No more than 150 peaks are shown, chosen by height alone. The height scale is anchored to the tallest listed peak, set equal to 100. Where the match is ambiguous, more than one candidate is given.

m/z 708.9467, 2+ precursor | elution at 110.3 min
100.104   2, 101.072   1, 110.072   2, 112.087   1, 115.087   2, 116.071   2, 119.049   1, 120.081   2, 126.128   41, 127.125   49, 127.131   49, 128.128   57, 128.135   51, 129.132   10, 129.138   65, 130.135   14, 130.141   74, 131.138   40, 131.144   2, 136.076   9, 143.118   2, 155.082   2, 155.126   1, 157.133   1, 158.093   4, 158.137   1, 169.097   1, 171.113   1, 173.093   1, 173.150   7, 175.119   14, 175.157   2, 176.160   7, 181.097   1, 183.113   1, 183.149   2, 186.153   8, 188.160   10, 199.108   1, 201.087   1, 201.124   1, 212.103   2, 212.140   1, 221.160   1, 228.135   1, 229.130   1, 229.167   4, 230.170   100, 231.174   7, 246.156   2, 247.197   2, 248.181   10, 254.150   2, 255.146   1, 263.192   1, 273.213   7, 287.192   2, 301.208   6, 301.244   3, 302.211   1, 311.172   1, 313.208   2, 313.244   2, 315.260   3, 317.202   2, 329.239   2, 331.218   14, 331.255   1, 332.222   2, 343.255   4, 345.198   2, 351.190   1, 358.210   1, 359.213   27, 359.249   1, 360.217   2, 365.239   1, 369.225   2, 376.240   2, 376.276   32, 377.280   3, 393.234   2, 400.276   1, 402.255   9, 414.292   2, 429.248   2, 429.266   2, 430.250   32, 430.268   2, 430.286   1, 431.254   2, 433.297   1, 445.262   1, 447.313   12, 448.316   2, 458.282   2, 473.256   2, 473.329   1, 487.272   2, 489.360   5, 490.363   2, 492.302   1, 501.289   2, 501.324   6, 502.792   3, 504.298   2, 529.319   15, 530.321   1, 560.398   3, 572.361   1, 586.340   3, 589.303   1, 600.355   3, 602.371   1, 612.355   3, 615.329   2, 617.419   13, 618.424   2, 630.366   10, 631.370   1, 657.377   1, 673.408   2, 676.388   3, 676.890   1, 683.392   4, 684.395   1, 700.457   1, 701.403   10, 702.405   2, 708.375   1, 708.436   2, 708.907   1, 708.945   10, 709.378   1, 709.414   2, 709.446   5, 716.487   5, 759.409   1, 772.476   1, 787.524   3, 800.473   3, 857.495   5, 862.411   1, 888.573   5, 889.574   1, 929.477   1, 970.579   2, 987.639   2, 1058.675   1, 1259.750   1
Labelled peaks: 126.128 is reporter ion | 127.125 is reporter ion | 127.131 is reporter ion | 128.128 is reporter ion | 128.135 is reporter ion | 129.132 is reporter ion | 129.138 is reporter ion | 130.135 is reporter ion | 130.141 is reporter ion | 131.138 is reporter ion | 131.144 is reporter ion | 143.118 is int AV-CO | 155.082 is int TA-H2O | 171.113 is int AV | 173.093 is int TA | 183.113 is int VT-H2O | 201.124 is int VT | 228.135 is int AVG | 230.170 is intact tag | 231.174 is intact tag+i | 331.218 is a1 | 332.222 is a1+i | 359.213 is b1 | 359.249 is y1-NH3 | 360.217 is b1+i | 376.276 is y1 | 377.280 is y1+i | 402.255 is a2 | 430.250 is b2 | 430.286 is y2-NH3 | 431.254 is b2+i | 447.313 is y2 | 448.316 is y2+i | 501.324 is a3 | 529.319 is b3 | 530.321 is b3+i | 560.398 is y3 | 602.371 is a4 | 612.355 is b4-H2O | 617.419 is y4 | 618.424 is y4+i | 630.366 is b4 | 631.370 is b4+i | 673.408 is a5 | 683.392 is b5-H2O | 684.395 is b5-H2O+i | 701.403 is b5 | 702.405 is b5+i | 708.945 is parent(2+) | 709.446 is parent(2+)+i | 716.487 is y5 | 772.476 is a6 | 787.524 is y6 | 800.473 is b6 | 857.495 is b7 | 888.573 is y7 | 889.574 is y7+i | 970.579 is b8 | 987.639 is y8 | 1058.675 is y9
Candidate sequences:
* (tmt)-EAVTAVGLAK(tmt) (almost certain)
PTMs: a TMT 6/10/11-plex tag on the N-terminus and a TMT 6/10/11-plex tag on K10
Matched intensity: 79%
Backbone bonds with an ion: 9 of 9
Taxon: Emiliania huxleyi
Neutral mass: 1415.879 Da

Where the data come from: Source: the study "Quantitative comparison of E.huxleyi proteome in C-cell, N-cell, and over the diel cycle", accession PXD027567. The specimen is from Emiliania huxleyi. The digest was prepared with trypsin. Which instrument and fragmentation? Q Exactive HF and HCD.